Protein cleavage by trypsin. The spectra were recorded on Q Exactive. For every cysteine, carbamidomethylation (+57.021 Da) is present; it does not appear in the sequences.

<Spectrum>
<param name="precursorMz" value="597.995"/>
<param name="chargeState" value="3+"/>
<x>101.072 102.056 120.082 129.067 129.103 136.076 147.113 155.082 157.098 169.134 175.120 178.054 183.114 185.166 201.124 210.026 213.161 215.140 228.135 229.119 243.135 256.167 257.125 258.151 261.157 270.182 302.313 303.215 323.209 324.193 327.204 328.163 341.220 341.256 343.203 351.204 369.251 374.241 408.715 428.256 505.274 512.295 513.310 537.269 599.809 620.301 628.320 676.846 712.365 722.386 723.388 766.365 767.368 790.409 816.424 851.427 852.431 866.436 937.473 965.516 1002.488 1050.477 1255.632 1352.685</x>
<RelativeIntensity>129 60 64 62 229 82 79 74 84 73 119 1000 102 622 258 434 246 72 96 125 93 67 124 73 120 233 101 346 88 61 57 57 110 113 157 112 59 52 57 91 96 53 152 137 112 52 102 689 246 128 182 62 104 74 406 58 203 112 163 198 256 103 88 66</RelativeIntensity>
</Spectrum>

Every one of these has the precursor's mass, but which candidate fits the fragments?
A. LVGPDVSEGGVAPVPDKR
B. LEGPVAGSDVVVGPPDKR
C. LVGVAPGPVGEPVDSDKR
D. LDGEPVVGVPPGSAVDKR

LVGVAPGPVGEPVDSDKR, option C. The number of matched b and y ions is 6 for A, 4 for B, 17 for C and 3 for D.

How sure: high, 99%
Peak labels: 676.846: y13++, 185.166: a2, 816.424: y7, 303.215: y2, 1002.488: y9, 213.161: b2, 712.365: y14++, 270.182: b3, 537.269: int PGPVGE, 175.120: y1, 341.256: a4, 599.809: y11++, 351.204: int PGPV, 628.320: y12++, 228.135: int GVA, 505.274: y4, 1255.632: y12, 790.409: y16++, 256.167: int VGV, 1352.685: y13, 102.056: immonium E, 369.251: b4, 327.204: int VGVA, 408.715: y7++, 620.301: y5